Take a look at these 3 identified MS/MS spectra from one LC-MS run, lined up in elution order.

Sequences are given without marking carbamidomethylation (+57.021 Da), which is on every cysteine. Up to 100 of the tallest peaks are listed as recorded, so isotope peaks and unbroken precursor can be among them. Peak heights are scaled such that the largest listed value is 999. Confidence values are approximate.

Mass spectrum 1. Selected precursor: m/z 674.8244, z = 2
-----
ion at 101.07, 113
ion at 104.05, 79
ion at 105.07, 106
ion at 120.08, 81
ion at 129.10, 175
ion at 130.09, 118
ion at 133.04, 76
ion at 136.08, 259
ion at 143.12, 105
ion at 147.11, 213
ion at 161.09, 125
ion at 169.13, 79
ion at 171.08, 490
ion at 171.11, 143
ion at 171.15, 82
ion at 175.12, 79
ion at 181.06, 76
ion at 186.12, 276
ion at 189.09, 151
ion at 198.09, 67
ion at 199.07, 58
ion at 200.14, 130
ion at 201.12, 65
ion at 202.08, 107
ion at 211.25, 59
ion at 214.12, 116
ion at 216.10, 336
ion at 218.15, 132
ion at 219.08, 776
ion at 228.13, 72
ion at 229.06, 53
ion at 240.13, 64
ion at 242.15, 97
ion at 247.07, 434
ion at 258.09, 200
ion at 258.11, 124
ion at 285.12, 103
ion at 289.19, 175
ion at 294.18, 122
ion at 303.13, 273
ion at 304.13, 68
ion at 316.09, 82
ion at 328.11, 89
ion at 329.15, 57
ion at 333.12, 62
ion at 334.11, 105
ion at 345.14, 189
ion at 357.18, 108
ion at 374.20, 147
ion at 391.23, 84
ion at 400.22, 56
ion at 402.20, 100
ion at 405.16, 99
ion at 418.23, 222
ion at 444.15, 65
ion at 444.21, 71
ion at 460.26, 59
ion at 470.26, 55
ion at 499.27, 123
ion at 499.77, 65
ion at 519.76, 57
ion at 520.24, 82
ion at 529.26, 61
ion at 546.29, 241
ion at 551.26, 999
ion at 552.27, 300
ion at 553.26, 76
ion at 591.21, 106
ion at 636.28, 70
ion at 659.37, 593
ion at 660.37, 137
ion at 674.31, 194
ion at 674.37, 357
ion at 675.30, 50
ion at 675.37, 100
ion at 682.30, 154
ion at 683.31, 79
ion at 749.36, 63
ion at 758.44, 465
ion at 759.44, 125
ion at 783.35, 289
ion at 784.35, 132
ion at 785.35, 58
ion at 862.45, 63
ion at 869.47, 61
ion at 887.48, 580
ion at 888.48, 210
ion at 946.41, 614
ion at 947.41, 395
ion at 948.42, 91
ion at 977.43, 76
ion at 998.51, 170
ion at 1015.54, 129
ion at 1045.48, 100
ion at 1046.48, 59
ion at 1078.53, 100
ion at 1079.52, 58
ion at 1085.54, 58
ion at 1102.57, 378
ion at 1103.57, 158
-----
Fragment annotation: y1 = 147.11, y2 = 218.15, y3 = 289.19, y4 = 418.23, y5 = 546.29, y6 = 659.37, y7 = 758.44, y8 = 887.48, y9 = 1015.54, y10 = 1102.57, b2 = 247.07, b3 = 334.11, b5 = 591.21, y1-H2O = 129.10, y1-NH3 = 130.09, y2-H2O = 200.14, y2-NH3 = 201.12, y4-H2O = 400.22, y5-NH3 = 529.26, y8-H2O = 869.47, y9-NH3 = 998.51, y9-H2O²⁺ = 499.27, y10-NH3 = 1085.54, b2-H2O = 229.06, b3-H2O = 316.09, b4-H2O = 444.15, a2 = 219.08, int. QEA = 329.15, int. SQE = 345.14, int. QEV = 357.18, int. SQEV = 444.21, int. QEVL = 470.26, immonium Q = 101.07, immonium M = 104.05, y9-H2O²⁺+i = 499.77, y6+i = 660.37, y7+i = 759.44, y8+i = 888.48, y10+i = 1103.57
Top candidate: DMSQEVLQEAAK
Posterior probability: 99%
Explained intensity: 44%
Cleavages seen: 10 of 11

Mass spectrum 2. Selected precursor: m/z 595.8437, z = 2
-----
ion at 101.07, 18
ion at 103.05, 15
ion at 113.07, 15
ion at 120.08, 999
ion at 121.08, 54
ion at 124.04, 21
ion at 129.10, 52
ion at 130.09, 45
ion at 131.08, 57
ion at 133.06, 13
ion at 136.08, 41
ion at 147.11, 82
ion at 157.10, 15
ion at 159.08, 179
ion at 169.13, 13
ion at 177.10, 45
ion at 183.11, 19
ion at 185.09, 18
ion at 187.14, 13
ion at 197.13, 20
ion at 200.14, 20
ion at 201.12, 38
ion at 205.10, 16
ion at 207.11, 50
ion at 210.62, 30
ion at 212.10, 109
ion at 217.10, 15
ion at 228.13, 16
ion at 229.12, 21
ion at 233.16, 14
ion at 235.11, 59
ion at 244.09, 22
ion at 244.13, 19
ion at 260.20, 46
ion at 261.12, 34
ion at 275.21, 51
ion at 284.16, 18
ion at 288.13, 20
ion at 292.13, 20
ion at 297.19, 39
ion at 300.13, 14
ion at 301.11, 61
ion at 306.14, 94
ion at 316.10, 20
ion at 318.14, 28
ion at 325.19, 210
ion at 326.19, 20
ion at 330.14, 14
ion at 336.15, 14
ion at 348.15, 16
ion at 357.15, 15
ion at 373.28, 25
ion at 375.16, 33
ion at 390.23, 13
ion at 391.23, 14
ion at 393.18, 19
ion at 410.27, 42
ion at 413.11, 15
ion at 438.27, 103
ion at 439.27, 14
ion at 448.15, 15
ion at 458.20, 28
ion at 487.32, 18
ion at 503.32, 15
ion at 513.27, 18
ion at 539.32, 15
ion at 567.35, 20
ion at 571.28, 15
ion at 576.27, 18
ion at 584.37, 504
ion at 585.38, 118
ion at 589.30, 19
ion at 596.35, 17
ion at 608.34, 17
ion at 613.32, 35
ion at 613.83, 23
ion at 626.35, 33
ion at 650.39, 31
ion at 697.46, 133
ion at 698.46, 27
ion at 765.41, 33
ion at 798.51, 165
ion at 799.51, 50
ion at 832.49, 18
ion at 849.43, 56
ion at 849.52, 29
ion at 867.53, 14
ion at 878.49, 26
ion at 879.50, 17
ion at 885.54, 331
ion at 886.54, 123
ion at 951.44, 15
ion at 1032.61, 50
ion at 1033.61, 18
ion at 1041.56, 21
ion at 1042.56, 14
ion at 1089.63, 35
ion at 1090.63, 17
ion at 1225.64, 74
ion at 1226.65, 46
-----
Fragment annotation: y1 = 147.11, y2 = 260.20, y3 = 373.28, y4 = 487.32, y5 = 584.37, y6 = 697.46, y7 = 798.51, y8 = 885.54, y9 = 1032.61, y10 = 1089.63, b2 = 159.08, b3 = 306.14, b4 = 393.18, y1-H2O = 129.10, y1-NH3 = 130.09, y5-NH3 = 567.35, y8-H2O = 867.53, b3-H2O = 288.13, b4-H2O = 375.16, b6-H2O = 589.30, a2 = 131.08, int. GF-CO = 177.10, int. NI-CO = 200.14, int. GF = 205.10, int. FS-CO = 207.11, int. PN = 212.10, int. FS-H2O = 217.10, int. NI = 228.13, int. FS = 235.11, int. GFS = 292.13, int. FST-H2O = 318.14, int. LPN = 325.19, int. FST = 336.15, int. LPNI = 438.27, immonium F = 120.08, immonium F+i = 121.08, int. LPN+i = 326.19, int. LPNI+i = 439.27, y5+i = 585.38, y6+i = 698.46, y7+i = 799.51, y8+i = 886.54, y9+i = 1033.61, y10+i = 1090.63
Top candidate: TGFSTLPNIIK
Posterior probability: 99%
Explained intensity: 75%
Cleavages seen: 10 of 10
Apparently also in the isolation window: IDQGM[+15.9949]PSYLDFLDKK, charge 3, m/z 595.96; its peaks: b2 = 229.12, y2 = 275.21, y3 = 390.23, y4 = 503.32, y5 = 650.39, y6 = 765.41, y7 = 878.49, y8 = 1041.56, y10 = 1225.64

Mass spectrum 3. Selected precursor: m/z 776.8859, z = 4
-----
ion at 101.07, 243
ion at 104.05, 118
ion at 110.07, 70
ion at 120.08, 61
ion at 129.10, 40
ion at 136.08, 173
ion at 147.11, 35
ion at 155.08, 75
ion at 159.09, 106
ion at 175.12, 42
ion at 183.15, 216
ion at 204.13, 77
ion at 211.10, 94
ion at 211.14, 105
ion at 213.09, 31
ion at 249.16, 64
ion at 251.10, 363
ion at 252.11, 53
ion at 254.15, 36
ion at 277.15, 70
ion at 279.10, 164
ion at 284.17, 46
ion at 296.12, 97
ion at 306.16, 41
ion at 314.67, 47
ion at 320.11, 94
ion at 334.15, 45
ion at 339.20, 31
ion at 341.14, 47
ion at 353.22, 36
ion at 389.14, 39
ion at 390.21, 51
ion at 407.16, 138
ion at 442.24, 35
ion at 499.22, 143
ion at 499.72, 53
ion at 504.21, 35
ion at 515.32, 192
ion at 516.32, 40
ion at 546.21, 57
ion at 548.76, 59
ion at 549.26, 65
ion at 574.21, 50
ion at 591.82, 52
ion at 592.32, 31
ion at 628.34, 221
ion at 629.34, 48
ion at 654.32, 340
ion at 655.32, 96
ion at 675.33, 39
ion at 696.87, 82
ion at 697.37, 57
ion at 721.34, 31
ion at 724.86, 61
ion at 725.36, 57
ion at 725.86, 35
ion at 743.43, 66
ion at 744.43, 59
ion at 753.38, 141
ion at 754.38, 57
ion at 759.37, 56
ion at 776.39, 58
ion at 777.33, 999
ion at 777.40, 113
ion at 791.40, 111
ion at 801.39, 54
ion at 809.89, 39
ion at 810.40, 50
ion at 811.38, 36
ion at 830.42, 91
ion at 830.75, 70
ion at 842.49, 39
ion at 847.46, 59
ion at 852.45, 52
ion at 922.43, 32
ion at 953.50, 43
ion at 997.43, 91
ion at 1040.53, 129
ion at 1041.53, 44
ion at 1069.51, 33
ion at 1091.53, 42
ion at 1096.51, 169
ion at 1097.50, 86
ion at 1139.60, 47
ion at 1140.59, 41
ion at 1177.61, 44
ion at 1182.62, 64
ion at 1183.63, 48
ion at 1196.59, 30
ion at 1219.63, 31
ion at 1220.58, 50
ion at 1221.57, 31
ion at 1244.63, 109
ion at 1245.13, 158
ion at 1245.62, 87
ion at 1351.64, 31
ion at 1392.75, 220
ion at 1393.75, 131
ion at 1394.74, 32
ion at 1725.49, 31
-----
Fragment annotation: y1 = 147.11, y2 = 284.17, y4 = 442.24, y6 = 654.32, y7 = 753.38, y8 = 852.45, y9 = 953.50, y10 = 1040.53, y11 = 1139.60, y14 = 1392.75, y14²⁺ = 696.87, y25²⁺ = 1244.63, b2 = 279.10, b3 = 407.16, b4 = 504.21, y1-H2O = 129.10, b3-H2O = 389.14, a2 = 251.10, int. VPG = 254.15, int. QPI = 339.20, int. VPGV = 353.22, immonium Q = 101.07, immonium M = 104.05, immonium H = 110.07, immonium Y = 136.08, a2+i = 252.11, y6+i = 655.32, y14²⁺+i = 697.37, y7+i = 754.38, y10+i = 1041.53, y25²⁺+i = 1245.13, y25²⁺+2i = 1245.62, y14+i = 1393.75
Top candidate: DYQPIPGMSETASVHVPGVVSTVVPDSAHK
Posterior probability: 99%
Explained intensity: 39%
Cleavages seen: 14 of 29

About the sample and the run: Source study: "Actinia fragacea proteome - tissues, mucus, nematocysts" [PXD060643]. The sample originates from Actinia fragacea. Enzyme: trypsin. The peptides were measured on Q Exactive HF.